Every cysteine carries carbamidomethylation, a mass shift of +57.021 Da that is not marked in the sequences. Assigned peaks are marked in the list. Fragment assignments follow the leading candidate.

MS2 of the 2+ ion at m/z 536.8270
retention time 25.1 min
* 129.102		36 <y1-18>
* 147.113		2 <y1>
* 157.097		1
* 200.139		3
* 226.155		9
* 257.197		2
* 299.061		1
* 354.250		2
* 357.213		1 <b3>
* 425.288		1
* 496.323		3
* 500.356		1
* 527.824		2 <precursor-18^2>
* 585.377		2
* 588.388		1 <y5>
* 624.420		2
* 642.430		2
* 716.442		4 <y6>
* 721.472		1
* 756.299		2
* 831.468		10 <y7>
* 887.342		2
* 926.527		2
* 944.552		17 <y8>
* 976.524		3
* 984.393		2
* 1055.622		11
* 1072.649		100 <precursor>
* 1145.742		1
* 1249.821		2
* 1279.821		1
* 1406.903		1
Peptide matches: {"KLDQTIARK": "98%"}
Mods: none | Chemical formula: C46H85N15O14 | Calculated mass: 1071.6400 Da | Share of listed intensity explained: 76% | From protein: SWI/SNF-related matrix-associated actin-dependent regulator of chromatin subfamily D member 2 (SMARCD2, Q92925)

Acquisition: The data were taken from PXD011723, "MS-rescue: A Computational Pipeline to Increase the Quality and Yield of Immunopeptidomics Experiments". This sample is of Homo sapiens origin. These are peptides measured without any protease digest. Run on Orbitrap Fusion Lumos.